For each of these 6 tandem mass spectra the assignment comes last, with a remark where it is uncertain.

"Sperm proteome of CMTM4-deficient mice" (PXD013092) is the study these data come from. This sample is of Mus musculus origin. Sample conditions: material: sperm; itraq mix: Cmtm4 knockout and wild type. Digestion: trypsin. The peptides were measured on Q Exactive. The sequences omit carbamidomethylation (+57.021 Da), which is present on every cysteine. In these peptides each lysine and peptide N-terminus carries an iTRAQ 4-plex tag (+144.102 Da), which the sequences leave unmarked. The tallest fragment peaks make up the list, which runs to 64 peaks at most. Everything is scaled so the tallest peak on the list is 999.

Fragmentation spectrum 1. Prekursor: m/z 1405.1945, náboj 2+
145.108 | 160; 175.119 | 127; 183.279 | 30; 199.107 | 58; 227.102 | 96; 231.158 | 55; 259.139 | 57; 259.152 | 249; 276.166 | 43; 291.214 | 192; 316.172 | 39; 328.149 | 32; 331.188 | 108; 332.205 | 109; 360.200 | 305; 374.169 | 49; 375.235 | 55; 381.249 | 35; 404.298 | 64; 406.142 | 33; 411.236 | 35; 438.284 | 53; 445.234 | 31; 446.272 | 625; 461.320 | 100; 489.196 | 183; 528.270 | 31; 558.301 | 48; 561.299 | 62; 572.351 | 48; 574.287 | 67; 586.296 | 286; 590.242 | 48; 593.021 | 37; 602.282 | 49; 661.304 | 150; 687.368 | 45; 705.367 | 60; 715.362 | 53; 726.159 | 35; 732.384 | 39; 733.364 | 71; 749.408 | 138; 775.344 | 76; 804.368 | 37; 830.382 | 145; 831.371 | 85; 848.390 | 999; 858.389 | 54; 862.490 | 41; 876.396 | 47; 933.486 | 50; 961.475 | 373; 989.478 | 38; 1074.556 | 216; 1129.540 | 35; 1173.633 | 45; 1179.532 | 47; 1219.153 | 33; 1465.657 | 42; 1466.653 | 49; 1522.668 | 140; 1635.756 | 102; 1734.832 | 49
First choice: NTPEFDILVIGGGATGCGCALDAVTR isolated at M+1
Confidence: high, 99%
Calculated monoisotopic mass: 2807.3704 Da | Matched intensity: 75% | Bonds covered: 16 of 25 | Measured neutral mass: 2808.374 Da (M+1 peak) | Residues the ladder does not order: P3-E4, G12-T15, G16-L21
Assignments:
145.108 | 160 (tag ion); 175.119 | 127 (y1); 183.279 | 30 (?); 199.107 | 58 (internal TP); 227.102 | 96 (internal PE); 231.158 | 55 (a1); 259.139 | 57 (y2-NH3); 259.152 | 249 (b1); 276.166 | 43 (y2); 291.214 | 192 (?); 316.172 | 39 (?); 328.149 | 32 (internal TPE); 331.188 | 108 (?); 332.205 | 109 (a2); 360.200 | 305 (b2); 374.169 | 49 (internal PEF); 375.235 | 55 (y3); 381.249 | 35 (?); 404.298 | 64 (?); 406.142 | 33 (?); 411.236 | 35 (?); 438.284 | 53 (?); 445.234 | 31 (?); 446.272 | 625 (y4); 461.320 | 100 (?); 489.196 | 183 (internal PEFD); 528.270 | 31 (?); 558.301 | 48 (a4); 561.299 | 62 (y5); 572.351 | 48 (?); 574.287 | 67 (?); 586.296 | 286 (b4); 590.242 | 48 (?); 593.021 | 37 (?); 602.282 | 49 (internal PEFDI); 661.304 | 150 (?); 687.368 | 45 (?); 705.367 | 60 (a5); 715.362 | 53 (internal PEFDIL); 726.159 | 35 (?); 732.384 | 39 (?); 733.364 | 71 (b5); 749.408 | 138 (?); 775.344 | 76 (?); 804.368 | 37 (?); 830.382 | 145 (b6-H2O); 831.371 | 85 (b6-NH3); 848.390 | 999 (b6); 858.389 | 54 (?); 862.490 | 41 (?); 876.396 | 47 (?); 933.486 | 50 (a7); 961.475 | 373 (b7); 989.478 | 38 (?); 1074.556 | 216 (b8); 1129.540 | 35 (?); 1173.633 | 45 (b9); 1179.532 | 47 (y11); 1219.153 | 33 (?); 1465.657 | 42 (y15); 1466.653 | 49 (y15+i); 1522.668 | 140 (y16); 1635.756 | 102 (y17); 1734.832 | 49 (y18)

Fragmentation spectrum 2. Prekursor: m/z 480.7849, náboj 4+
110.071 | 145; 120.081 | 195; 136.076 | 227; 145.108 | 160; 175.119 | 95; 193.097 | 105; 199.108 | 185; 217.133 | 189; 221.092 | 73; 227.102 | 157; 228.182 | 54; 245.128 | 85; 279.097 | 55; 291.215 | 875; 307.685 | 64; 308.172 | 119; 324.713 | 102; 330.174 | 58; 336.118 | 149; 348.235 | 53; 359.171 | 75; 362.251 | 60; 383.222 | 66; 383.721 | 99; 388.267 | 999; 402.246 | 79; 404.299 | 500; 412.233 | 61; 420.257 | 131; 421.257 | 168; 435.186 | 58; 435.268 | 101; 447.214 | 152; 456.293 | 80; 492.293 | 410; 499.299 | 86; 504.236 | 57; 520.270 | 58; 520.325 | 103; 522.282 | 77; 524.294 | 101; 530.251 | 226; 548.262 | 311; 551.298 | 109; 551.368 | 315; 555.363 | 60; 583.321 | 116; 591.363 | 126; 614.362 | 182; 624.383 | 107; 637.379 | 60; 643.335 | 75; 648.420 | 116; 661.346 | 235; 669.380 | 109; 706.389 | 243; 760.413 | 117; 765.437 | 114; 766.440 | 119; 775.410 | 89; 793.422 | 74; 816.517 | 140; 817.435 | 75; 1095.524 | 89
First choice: TPLVSVLLEGPPHSGK isolated at M+1
Confidence: high, 99%
Calculated monoisotopic mass: 1918.1131 Da | Matched intensity: 21% | Bonds covered: 8 of 15 | Measured neutral mass: 1919.110 Da (M+1 peak) | Residues the ladder does not order: T1-L3, S5-E9, P12-H13
Assignments:
110.071 | 145 (immonium H); 120.081 | 195 (?); 136.076 | 227 (?); 145.108 | 160 (tag ion); 175.119 | 95 (?); 193.097 | 105 (?); 199.108 | 185 (?); 217.133 | 189 (?); 221.092 | 73 (?); 227.102 | 157 (?); 228.182 | 54 (?); 245.128 | 85 (?); 279.097 | 55 (?); 291.215 | 875 (y1); 307.685 | 64 (?); 308.172 | 119 (?); 324.713 | 102 (?); 330.174 | 58 (?); 336.118 | 149 (?); 348.235 | 53 (y2); 359.171 | 75 (?); 362.251 | 60 (?); 383.222 | 66 (?); 383.721 | 99 (y6^2); 388.267 | 999 (?); 402.246 | 79 (?); 404.299 | 500 (?); 412.233 | 61 (y7^2); 420.257 | 131 (?); 421.257 | 168 (?); 435.186 | 58 (?); 435.268 | 101 (y3); 447.214 | 152 (?); 456.293 | 80 (b3); 492.293 | 410 (?); 499.299 | 86 (?); 504.236 | 57 (?); 520.270 | 58 (?); 520.325 | 103 (?); 522.282 | 77 (?); 524.294 | 101 (y9-H2O^2); 530.251 | 226 (?); 548.262 | 311 (?); 551.298 | 109 (?); 551.368 | 315 (?); 555.363 | 60 (b4); 583.321 | 116 (?); 591.363 | 126 (?); 614.362 | 182 (?); 624.383 | 107 (b5-H2O); 637.379 | 60 (?); 643.335 | 75 (?); 648.420 | 116 (?); 661.346 | 235 (?); 669.380 | 109 (y5); 706.389 | 243 (?); 760.413 | 117 (?); 765.437 | 114 (?); 766.440 | 119 (y6); 775.410 | 89 (?); 793.422 | 74 (?); 816.517 | 140 (?); 817.435 | 75 (?); 1095.524 | 89 (?)

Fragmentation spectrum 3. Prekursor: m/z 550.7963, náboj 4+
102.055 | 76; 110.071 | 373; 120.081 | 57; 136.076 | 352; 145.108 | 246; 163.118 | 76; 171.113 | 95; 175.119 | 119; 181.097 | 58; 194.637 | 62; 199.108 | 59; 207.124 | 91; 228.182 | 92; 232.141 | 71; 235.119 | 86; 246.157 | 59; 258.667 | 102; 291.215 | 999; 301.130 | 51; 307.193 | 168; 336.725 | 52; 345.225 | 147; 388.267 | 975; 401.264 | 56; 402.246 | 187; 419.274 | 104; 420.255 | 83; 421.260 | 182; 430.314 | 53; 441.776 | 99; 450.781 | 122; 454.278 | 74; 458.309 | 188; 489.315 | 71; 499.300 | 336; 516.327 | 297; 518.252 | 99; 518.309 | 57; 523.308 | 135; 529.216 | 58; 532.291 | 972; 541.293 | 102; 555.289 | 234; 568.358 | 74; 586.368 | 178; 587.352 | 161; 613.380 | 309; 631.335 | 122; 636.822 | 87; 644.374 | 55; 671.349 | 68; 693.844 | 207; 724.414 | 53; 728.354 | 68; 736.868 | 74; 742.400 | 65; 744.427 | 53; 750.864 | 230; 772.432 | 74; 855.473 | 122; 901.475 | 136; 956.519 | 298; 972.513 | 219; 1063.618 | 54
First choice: SLLEGQEAHYNNLPTPK isolated at M+1
Confidence: high, 99%
Calculated monoisotopic mass: 2198.1575 Da | Matched intensity: 52% | Bonds covered: 16 of 16 | Measured neutral mass: 2199.156 Da (M+1 peak) | Residues the ladder does not order: none
Assignments:
102.055 | 76 (immonium E); 110.071 | 373 (immonium H); 120.081 | 57 (?); 136.076 | 352 (immonium Y); 145.108 | 246 (tag ion); 163.118 | 76 (?); 171.113 | 95 (internal PT-CO); 175.119 | 119 (?); 181.097 | 58 (internal PT-H2O); 194.637 | 62 (y2^2); 199.108 | 59 (internal PT); 207.124 | 91 (?); 228.182 | 92 (?); 232.141 | 71 (b1); 235.119 | 86 (?); 246.157 | 59 (?); 258.667 | 102 (?); 291.215 | 999 (y1); 301.130 | 51 (internal HY); 307.193 | 168 (?); 336.725 | 52 (?); 345.225 | 147 (b2); 388.267 | 975 (y2); 401.264 | 56 (?); 402.246 | 187 (?); 419.274 | 104 (?); 420.255 | 83 (?); 421.260 | 182 (?); 430.314 | 53 (a3); 441.776 | 99 (?); 450.781 | 122 (?); 454.278 | 74 (?); 458.309 | 188 (b3); 489.315 | 71 (y3); 499.300 | 336 (?); 516.327 | 297 (?); 518.252 | 99 (?); 518.309 | 57 (?); 523.308 | 135 (?); 529.216 | 58 (internal HYNN); 532.291 | 972 (?); 541.293 | 102 (?); 555.289 | 234 (b9^2); 568.358 | 74 (y4-H2O); 586.368 | 178 (y4); 587.352 | 161 (b4); 613.380 | 309 (?); 631.335 | 122 (?); 636.822 | 87 (b10^2); 644.374 | 55 (b5); 671.349 | 68 (?); 693.844 | 207 (b11^2); 724.414 | 53 (?); 728.354 | 68 (?); 736.868 | 74 (?); 742.400 | 65 (?); 744.427 | 53 (?); 750.864 | 230 (b12^2); 772.432 | 74 (b6); 855.473 | 122 (?); 901.475 | 136 (b7); 956.519 | 298 (?); 972.513 | 219 (b8); 1063.618 | 54 (?)

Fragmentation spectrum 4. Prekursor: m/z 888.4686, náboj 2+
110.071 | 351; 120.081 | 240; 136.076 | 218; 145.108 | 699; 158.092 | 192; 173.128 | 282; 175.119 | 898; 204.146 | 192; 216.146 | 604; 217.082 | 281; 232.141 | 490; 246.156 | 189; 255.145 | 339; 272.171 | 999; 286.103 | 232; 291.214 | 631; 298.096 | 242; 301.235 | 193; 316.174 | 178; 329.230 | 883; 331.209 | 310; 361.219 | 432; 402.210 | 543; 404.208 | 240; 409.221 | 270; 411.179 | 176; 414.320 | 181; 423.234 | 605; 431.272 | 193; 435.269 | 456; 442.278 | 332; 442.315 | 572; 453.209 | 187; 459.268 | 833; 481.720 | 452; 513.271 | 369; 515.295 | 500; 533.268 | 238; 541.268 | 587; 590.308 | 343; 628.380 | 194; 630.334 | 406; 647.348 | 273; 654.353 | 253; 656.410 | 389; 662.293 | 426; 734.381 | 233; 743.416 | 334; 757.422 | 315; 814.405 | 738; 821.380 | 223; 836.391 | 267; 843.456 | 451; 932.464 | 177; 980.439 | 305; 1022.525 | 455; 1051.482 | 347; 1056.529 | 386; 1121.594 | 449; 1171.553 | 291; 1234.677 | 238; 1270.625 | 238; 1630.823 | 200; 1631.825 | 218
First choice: SVQMVQDLVTEEPR isolated at M+1
Confidence: fairly high, 85%
Alternative assignments: VCHLVGINVTDFTR isolated at M+1 [very low, 5%]
Calculated monoisotopic mass: 1773.9053 Da | Matched intensity: 26% | Bonds covered: 7 of 13 | Measured neutral mass: 1774.923 Da (M+1 peak) | Residues the ladder does not order: V5-D7, L8-E12
Assignments for the leading candidate:
110.071 | 351 (?); 120.081 | 240 (?); 136.076 | 218 (?); 145.108 | 699 (tag ion); 158.092 | 192 (y1-NH3); 173.128 | 282 (?); 175.119 | 898 (y1); 204.146 | 192 (a1); 216.146 | 604 (?); 217.082 | 281 (?); 232.141 | 490 (b1); 246.156 | 189 (?); 255.145 | 339 (y2-NH3); 272.171 | 999 (y2); 286.103 | 232 (?); 291.214 | 631 (?); 298.096 | 242 (?); 301.235 | 193 (?); 316.174 | 178 (?); 329.230 | 883 (?); 331.209 | 310 (b2); 361.219 | 432 (?); 402.210 | 543 (?); 404.208 | 240 (?); 409.221 | 270 (?); 411.179 | 176 (?); 414.320 | 181 (?); 423.234 | 605 (?); 431.272 | 193 (a3); 435.269 | 456 (?); 442.278 | 332 (?); 442.315 | 572 (?); 453.209 | 187 (?); 459.268 | 833 (b3); 481.720 | 452 (?); 513.271 | 369 (?); 515.295 | 500 (?); 533.268 | 238 (?); 541.268 | 587 (?); 590.308 | 343 (b4); 628.380 | 194 (?); 630.334 | 406 (?); 647.348 | 273 (?); 654.353 | 253 (?); 656.410 | 389 (?); 662.293 | 426 (?); 734.381 | 233 (?); 743.416 | 334 (?); 757.422 | 315 (?); 814.405 | 738 (?); 821.380 | 223 (?); 836.391 | 267 (?); 843.456 | 451 (y7); 932.464 | 177 (b7); 980.439 | 305 (?); 1022.525 | 455 (?); 1051.482 | 347 (?); 1056.529 | 386 (?); 1121.594 | 449 (?); 1171.553 | 291 (?); 1234.677 | 238 (?); 1270.625 | 238 (?); 1630.823 | 200 (?); 1631.825 | 218 (?)

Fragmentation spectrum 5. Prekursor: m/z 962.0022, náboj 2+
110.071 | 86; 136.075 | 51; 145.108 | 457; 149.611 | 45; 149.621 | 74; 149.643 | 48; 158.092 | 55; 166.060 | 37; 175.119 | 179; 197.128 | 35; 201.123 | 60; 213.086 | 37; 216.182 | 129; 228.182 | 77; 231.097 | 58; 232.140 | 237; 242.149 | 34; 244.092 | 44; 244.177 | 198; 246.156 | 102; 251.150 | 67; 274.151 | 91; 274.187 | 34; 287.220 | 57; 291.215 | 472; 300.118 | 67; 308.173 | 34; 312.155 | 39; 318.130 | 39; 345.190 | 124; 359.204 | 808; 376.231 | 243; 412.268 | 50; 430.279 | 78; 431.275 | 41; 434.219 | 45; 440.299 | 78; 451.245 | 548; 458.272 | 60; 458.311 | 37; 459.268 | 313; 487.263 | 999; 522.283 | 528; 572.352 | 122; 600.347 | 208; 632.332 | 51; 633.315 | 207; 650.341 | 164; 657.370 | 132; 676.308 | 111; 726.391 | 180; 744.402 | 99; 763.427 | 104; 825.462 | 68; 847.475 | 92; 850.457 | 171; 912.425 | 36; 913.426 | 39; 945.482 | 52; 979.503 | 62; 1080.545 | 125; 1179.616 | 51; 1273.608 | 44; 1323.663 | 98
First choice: VN[Deamidated]QIGSVTESLQACK
Confidence: low, 50%
Alternative assignments: VN[Deamidated]QIGSVTESIQACK [low, 50%]
Measured neutral mass: 1921.990 Da
Assignments for the leading candidate:
110.071 | 86 (?); 136.075 | 51 (?); 145.108 | 457 (tag ion); 149.611 | 45 (?); 149.621 | 74 (?); 149.643 | 48 (?); 158.092 | 55 (?); 166.060 | 37 (?); 175.119 | 179 (?); 197.128 | 35 (?); 201.123 | 60 (internal VT); 213.086 | 37 (internal TE-H2O); 216.182 | 129 (a1); 228.182 | 77 (?); 231.097 | 58 (internal TE); 232.140 | 237 (?); 242.149 | 34 (internal QI); 244.092 | 44 (internal N[Deamidated]Q); 244.177 | 198 (b1); 246.156 | 102 (?); 251.150 | 67 (?); 274.151 | 91 (?); 274.187 | 34 (y1-NH3); 287.220 | 57 (?); 291.215 | 472 (y1); 300.118 | 67 (internal TES-H2O); 308.173 | 34 (?); 312.155 | 39 (?); 318.130 | 39 (internal TES); 345.190 | 124 (?); 359.204 | 808 (b2); 376.231 | 243 (?); 412.268 | 50 (?); 430.279 | 78 (?); 431.275 | 41 (?); 434.219 | 45 (y2-NH3); 440.299 | 78 (?); 451.245 | 548 (y2); 458.272 | 60 (?); 458.311 | 37 (?); 459.268 | 313 (a3); 487.263 | 999 (b3); 522.283 | 528 (y3); 572.352 | 122 (a4); 600.347 | 208 (b4); 632.332 | 51 (y4-H2O); 633.315 | 207 (y4-NH3); 650.341 | 164 (y4); 657.370 | 132 (b5); 676.308 | 111 (?); 726.391 | 180 (b6-H2O); 744.402 | 99 (b6); 763.427 | 104 (y5); 825.462 | 68 (b7-H2O); 847.475 | 92 (?); 850.457 | 171 (y6); 912.425 | 36 (?); 913.426 | 39 (?); 945.482 | 52 (?); 979.503 | 62 (y7); 1080.545 | 125 (y8); 1179.616 | 51 (y9); 1273.608 | 44 (?); 1323.663 | 98 (y11)

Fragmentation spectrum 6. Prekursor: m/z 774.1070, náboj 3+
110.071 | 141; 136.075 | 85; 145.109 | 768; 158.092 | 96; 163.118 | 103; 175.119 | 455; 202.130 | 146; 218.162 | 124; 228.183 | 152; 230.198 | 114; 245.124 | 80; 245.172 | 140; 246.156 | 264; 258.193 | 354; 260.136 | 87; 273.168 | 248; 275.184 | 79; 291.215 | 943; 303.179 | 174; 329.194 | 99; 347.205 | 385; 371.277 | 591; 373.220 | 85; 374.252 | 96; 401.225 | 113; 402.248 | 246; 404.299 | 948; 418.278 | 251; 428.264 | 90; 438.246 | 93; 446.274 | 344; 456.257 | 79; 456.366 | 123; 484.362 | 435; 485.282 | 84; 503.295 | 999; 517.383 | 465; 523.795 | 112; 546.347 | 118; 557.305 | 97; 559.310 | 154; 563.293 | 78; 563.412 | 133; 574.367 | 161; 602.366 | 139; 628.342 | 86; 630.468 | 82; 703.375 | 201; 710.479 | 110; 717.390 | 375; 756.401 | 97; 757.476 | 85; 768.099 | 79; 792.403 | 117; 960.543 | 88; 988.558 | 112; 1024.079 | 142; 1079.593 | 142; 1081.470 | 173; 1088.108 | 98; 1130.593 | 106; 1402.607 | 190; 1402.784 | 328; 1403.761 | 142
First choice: QAGPASVPLRTEEEFKK isolated at M+1
Confidence: medium, 75%
Measured neutral mass: 2319.299 Da (M+1 peak)
Assignments:
110.071 | 141 (?); 136.075 | 85 (?); 145.109 | 768 (tag ion); 158.092 | 96 (?); 163.118 | 103 (?); 175.119 | 455 (?); 202.130 | 146 (?); 218.162 | 124 (?); 228.183 | 152 (?); 230.198 | 114 (?); 245.124 | 80 (?); 245.172 | 140 (a1); 246.156 | 264 (?); 258.193 | 354 (?); 260.136 | 87 (?); 273.168 | 248 (b1); 275.184 | 79 (?); 291.215 | 943 (y1); 303.179 | 174 (?); 329.194 | 99 (?); 347.205 | 385 (?); 371.277 | 591 (?); 373.220 | 85 (?); 374.252 | 96 (?); 401.225 | 113 (b3); 402.248 | 246 (?); 404.299 | 948 (?); 418.278 | 251 (?); 428.264 | 90 (?); 438.246 | 93 (?); 446.274 | 344 (?); 456.257 | 79 (?); 456.366 | 123 (?); 484.362 | 435 (?); 485.282 | 84 (?); 503.295 | 999 (?); 517.383 | 465 (?); 523.795 | 112 (?); 546.347 | 118 (?); 557.305 | 97 (?); 559.310 | 154 (?); 563.293 | 78 (?); 563.412 | 133 (y2); 574.367 | 161 (?); 602.366 | 139 (?); 628.342 | 86 (?); 630.468 | 82 (?); 703.375 | 201 (?); 710.479 | 110 (y3); 717.390 | 375 (?); 756.401 | 97 (?); 757.476 | 85 (?); 768.099 | 79 (p-NH3^3); 792.403 | 117 (?); 960.543 | 88 (?); 988.558 | 112 (y15^2); 1024.079 | 142 (y16^2); 1079.593 | 142 (y6-H2O); 1081.470 | 173 (?); 1088.108 | 98 (?); 1130.593 | 106 (?); 1402.607 | 190 (?); 1402.784 | 328 (?); 1403.761 | 142 (?)